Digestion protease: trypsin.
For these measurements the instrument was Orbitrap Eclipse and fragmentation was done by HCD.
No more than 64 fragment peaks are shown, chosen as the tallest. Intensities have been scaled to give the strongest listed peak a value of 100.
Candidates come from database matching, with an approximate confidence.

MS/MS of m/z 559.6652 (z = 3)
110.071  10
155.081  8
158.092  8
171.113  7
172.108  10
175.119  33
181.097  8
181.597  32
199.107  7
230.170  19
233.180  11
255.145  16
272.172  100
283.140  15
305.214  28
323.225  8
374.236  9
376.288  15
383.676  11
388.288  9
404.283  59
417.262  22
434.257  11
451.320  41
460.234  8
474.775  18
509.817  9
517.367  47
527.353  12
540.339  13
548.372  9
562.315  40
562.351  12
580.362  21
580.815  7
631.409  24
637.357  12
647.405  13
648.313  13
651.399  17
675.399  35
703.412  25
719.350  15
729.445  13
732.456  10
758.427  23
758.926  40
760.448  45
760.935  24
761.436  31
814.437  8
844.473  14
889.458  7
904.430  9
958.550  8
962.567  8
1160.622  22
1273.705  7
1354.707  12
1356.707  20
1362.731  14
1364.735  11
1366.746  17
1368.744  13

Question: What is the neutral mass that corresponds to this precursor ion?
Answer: 1675.974 Da, where the mass equals 3 times (m/z − 1.00728).

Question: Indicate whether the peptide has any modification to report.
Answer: Yes. To be listed: a TMTpro tag on the N-terminus and a TMTpro tag on K6.

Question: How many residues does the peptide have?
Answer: 9 amino acid residues.

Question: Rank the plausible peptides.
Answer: [+304.2071]-VLPDDK[+304.2071]EPR
Conf.: 0.99

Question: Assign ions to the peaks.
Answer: y1 (175.119) | y2 (272.172) | y4++ (417.262) | y5++ (474.775) | y7 (1160.622) | y7++ (580.815) | y8 (1273.705) | y8++ (637.357) | b1 (404.283) | b2 (517.367) | b4 (729.445) | b5 (844.473) | b7++ (703.412) | y1-NH3 (158.092) | y2-NH3 (255.145) | a1 (376.288) | internal PDDK[+304.2071]E (889.458) | cleaved tag (305.214)

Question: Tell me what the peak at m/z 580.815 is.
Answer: m/z 580.815 corresponds to y7++, i.e. the last 7 residues (PDDKEPR), charge 2+.

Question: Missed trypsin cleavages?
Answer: 1, located after K6.

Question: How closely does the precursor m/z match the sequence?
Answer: m/z (calc) = 559.6657; error = -1.0 ppm.

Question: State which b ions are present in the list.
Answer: b1, b2, b4, b5 and b7.